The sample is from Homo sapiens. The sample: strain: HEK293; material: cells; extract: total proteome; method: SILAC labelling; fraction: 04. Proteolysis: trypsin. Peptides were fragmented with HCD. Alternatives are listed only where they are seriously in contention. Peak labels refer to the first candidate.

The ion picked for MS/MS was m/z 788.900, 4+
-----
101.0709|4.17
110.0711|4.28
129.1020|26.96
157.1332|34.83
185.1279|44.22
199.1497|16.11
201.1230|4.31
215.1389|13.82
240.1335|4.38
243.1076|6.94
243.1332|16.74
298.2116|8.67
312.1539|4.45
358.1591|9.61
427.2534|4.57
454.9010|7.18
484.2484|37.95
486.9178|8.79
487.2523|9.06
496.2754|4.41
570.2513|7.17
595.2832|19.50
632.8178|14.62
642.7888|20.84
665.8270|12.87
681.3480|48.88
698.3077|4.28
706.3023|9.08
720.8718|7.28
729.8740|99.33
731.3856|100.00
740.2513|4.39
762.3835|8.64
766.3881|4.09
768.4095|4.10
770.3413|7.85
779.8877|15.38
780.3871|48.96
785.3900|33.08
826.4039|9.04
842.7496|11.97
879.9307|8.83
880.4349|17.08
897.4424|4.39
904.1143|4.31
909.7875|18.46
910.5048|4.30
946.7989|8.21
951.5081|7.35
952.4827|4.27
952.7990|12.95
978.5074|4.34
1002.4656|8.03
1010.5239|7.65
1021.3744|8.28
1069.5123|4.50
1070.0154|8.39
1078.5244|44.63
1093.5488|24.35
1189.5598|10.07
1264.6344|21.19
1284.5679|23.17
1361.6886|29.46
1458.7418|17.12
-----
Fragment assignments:
951.5081 → y8
1264.6344 → y11
632.8178 → y11++
1361.6886 → y12
681.3480 → y12++
1458.7418 → y13
729.8740 → y13++
486.9178 → y13+++
879.9307 → y16++
1078.5244 → y20++
842.7496 → y23+++
185.1279 → b2
298.2116 → b3
427.2534 → b4
129.1020 → y1-H2O
720.8718 → y13-H2O++
785.3900 → y14-NH3++
1069.5123 → y20-H2O++
1070.0154 → y20-NH3++
496.2754 → b5-H2O
157.1332 → a2
201.1230 → internal SL
215.1389 → internal IE-CO
243.1076 → internal NQ
243.1332 → internal IE
570.2513 → internal PQTAGD
101.0709 → imm. Q
110.0711 → imm. H
487.2523 → y13+++ M+1
880.4349 → y16++ M+1
ID: ALIESLNQKPQTAGDQPPPTDTTHATHRK (prob. 0.90)
Modified residues: none | Matched intensity: 54% | Backbone bonds with an ion: 10 of 28 | Protein match: DnaJ homolog subfamily B member 12 (DNAJB12, Q9NXW2) | Organism: Homo sapiens | Observed mass: 3151.571 Da